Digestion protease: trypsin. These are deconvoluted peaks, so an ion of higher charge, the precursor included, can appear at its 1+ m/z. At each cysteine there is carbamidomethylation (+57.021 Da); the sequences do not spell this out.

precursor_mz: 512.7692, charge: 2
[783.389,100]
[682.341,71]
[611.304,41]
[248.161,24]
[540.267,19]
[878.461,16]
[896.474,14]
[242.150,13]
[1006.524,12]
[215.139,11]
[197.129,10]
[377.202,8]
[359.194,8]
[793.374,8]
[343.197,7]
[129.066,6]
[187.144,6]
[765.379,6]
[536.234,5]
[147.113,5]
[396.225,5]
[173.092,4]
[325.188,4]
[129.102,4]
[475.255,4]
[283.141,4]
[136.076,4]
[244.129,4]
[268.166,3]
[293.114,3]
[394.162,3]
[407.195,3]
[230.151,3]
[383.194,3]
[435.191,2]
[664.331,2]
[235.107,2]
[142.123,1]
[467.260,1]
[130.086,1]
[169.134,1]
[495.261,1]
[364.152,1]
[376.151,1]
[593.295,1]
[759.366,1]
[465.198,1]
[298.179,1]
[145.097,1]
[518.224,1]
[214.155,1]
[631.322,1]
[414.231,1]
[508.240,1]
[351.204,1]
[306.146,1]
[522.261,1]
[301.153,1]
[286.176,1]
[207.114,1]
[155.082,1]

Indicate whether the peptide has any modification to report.
No modification to report.

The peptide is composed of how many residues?
A total of 10 residues.

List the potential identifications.
GALTAAYETK
Probability: 0.99

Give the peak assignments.
129.066 b2
129.102 y1-H2O
130.086 y1-NH3
136.076 imm. Y
145.097 internal-TA-CO
147.113 y1
155.082 internal-TA-H2O
173.092 internal-TA
187.144 internal-LT-CO
197.129 internal-LT-H2O
207.114 internal-AY-CO
214.155 a3
215.139 internal-LT
230.151 y2-H2O
235.107 internal-AY
242.150 b3
244.129 internal-TAA
248.161 y2
268.166 internal-ALT-H2O
286.176 internal-ALT
293.114 internal-YE
306.146 internal-AAY
325.188 b4-H2O
343.197 b4
359.194 y3-H2O
364.152 internal-AYE
376.151 internal-YET-H2O
377.202 y3
383.194 y7-H2O^2+
394.162 internal-YET
396.225 b5-H2O
407.195 internal-TAAY
414.231 b5
435.191 internal-AAYE
465.198 internal-AYET
467.260 b6-H2O
475.255 y9-H2O^2+
522.261 y4-H2O
540.267 y4
593.295 y5-H2O
611.304 y5
664.331 y6-H2O
682.341 y6
759.366 b8-H2O
765.379 y7-H2O
783.389 y7
878.461 y8-H2O
896.474 y8

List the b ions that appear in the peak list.
b2, b3, b4 and b5.

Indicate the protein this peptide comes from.
RNA helicase (LOC113502214, A0A7E5WGD4, Trichoplusia ni), residues 804 to 813.

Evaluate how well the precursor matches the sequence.
The calculated m/z is 512.7691, so the error is +0.2 ppm.